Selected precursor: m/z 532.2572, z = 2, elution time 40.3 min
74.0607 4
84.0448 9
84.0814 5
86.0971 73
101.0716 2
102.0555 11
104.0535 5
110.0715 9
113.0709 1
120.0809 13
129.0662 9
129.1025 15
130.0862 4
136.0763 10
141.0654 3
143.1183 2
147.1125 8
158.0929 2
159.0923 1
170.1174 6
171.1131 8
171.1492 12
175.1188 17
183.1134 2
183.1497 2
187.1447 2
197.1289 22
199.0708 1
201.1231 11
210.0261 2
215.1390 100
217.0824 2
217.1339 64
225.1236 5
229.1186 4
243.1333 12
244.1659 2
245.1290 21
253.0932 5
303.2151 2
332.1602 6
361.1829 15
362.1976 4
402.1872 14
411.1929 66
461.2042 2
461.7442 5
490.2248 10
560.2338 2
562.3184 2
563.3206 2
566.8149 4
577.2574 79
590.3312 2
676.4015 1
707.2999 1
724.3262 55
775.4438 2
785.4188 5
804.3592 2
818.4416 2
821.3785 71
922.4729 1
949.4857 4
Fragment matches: 175.1188: y1 +R, 361.1829: y3 +GE, 490.2248: y4 +E, 577.2574: y5 +S, 724.3262: y6 +F, 821.3785: y7 +P, 411.1929: y7(2+), 243.1333: b2 +EI, 158.0929: y1-17, 560.2338: y5-17, 707.2999: y6-17, 804.3592: y7-17, 402.1872: y7-18(2+), 225.1236: b2-18, 102.0555: a1, 215.1390: a2, 199.0708: int SE-18, 217.0824: int SE, 217.1339: int PF-28, 245.1290: int PF, 332.1602: int PFS, 461.2042: int PFSE, 84.0448: imm. E-18, 86.0971: imm. L/I, 120.0809: imm. F
Call: EIPFSEGER [99%]
Mods: none
Mass error: +1.6 ppm
Explained intensity: 77%
Cleavages seen: 6 of 8
Stretches of unproven order: E1-I2, G7-E8

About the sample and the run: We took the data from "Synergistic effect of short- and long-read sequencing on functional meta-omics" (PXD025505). Peptides were produced with trypsin as the protease. Acquisition was done on Q Exactive HF.